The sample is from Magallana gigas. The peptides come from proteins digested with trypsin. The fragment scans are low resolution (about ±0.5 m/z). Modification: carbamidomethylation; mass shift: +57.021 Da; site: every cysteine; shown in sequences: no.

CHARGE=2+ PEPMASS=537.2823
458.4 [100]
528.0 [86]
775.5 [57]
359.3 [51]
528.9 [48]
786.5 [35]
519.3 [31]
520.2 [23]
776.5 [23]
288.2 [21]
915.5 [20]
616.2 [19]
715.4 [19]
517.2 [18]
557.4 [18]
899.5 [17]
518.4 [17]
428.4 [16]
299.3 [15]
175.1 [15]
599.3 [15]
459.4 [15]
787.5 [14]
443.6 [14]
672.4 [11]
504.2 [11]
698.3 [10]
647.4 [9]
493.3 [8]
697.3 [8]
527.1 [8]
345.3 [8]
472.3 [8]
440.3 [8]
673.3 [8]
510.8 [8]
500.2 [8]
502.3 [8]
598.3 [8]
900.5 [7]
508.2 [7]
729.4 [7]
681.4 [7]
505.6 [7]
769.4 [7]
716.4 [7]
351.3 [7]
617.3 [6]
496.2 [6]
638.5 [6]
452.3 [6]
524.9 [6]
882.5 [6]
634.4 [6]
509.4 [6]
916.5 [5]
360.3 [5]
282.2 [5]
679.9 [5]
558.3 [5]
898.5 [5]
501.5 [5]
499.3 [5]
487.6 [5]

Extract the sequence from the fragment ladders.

A neutral mass of 1072.550 Da follows from the precursor at m/z 537.2823 with charge 2+.

We read the y series from the C-terminus, starting from water plus a proton (19.018):
y1 175.1: +156.1 = R
y3 359.3: +184.2 = possibly A + L/I, or P + S (order not shown)
y4 458.4: +99.1 = V
y5 557.4: +99.0 = V
y6 672.4: +115.0 = D
y7 786.5: +114.1 = N
y8 915.5: +129.0 = E
Subtracting the last y ion from MH+: 158.1 = possibly A + S, or G + T (order not shown)

Take a proton (1.007) as the start and read the b series from the N-terminus:
b(n) 517.2: +516.2 = residues not identified by this step
b(n) 616.2: +99.0 = V
b(n) 715.4: +99.2 = V
b(n) 899.5: +184.1 = possibly A + L/I, or P + S (order not shown)
Whole peptide (MH+, less water) minus the last b ion: 156.0 = R

That gives [158.1 Da]ENDVV[184.1 Da]R; these steps do not settle the rest.

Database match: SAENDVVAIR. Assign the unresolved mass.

158.1: SA, 158.069 by calculation
184.1: AI, 184.121 by calculation
Its calculated mass is 1072.551 Da, and the precursor gives 1072.550.

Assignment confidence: almost certain
Interpreted peaks: 175.1 y1+, 359.3 y3+, 458.4 y4+, 557.4 y5+, 672.4 y6+, 786.5 y7+, 915.5 y8+, 517.2 b5+, 616.2 b6+, 715.4 b7+, 899.5 b9+, 440.3 y4-H2O+, 898.5 y8-NH3+, 499.3 b5-H2O+, 500.2 b5-NH3+, 598.3 b6-H2O+, 599.3 b6-NH3+, 697.3 b7-H2O+, 698.3 b7-NH3+, 882.5 b9-NH3+, 288.2 y2+ or b3+, 528.0 p-H2O++, 360.3 y3+ M+1, 459.4 y4+ M+1, 558.3 y5+ M+1, 617.3 b6+ M+1, 716.4 b7+ M+1, 787.5 y7+ M+1, 900.5 b9+ M+1, 916.5 y8+ M+1